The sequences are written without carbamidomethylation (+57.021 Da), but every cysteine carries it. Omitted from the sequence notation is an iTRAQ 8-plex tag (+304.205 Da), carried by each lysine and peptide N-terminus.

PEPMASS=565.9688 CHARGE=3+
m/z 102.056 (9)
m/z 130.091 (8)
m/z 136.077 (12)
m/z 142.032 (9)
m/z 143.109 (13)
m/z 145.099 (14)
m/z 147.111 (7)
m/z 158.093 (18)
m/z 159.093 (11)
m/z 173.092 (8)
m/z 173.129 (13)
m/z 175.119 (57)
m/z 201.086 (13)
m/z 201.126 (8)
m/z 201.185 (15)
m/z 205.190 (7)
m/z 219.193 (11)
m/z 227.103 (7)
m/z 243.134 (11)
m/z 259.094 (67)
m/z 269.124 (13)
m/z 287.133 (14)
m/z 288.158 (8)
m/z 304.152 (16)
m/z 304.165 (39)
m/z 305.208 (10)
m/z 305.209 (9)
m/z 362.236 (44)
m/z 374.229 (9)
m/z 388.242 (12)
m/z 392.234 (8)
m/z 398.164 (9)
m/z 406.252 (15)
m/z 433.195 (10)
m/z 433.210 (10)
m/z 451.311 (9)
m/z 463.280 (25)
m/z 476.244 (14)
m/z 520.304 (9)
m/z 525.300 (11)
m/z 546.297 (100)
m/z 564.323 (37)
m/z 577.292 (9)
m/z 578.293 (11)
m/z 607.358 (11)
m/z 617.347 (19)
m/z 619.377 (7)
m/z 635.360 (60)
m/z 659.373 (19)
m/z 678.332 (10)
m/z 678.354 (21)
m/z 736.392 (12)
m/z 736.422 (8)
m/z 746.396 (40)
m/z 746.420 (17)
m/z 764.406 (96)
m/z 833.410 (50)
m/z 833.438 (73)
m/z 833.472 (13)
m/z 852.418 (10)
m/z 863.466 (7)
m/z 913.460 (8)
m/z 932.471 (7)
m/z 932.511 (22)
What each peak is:
102.056 → imm(E)
145.099 → int(TA-28)
158.093 → y1-17
173.092 → int(TA)
175.119 → y1
201.086 → int(AE)
243.134 → int(LE)
259.094 → int(EE)
287.133 → y2-17
288.158 → int(SSI)
304.165 → y2
433.210 → y3
463.280 → b2
546.297 → y4
564.323 → b3
617.347 → b4-18
635.360 → b4
659.373 → y5
746.396 → y6
764.406 → b5
833.438 → y7
863.466 → b6
932.511 → y8
Peptide matches:
  TGTAEVSSILEER [0.99]
Monoisotopic mass: 1694.8993 Da
Mass error: -8.7 ppm
Explained intensity: 60%
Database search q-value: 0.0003
Protein: ATP synthase subunit alpha (ATP5F1A, A0ABI7YD11)
Location: 46-58
Measured neutral mass: 1694.885 Da

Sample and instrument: organism=Felis catus. Sample conditions: time: 7 days post-infection. Digestion enzyme: trypsin. Instrument: TripleTOF 5600.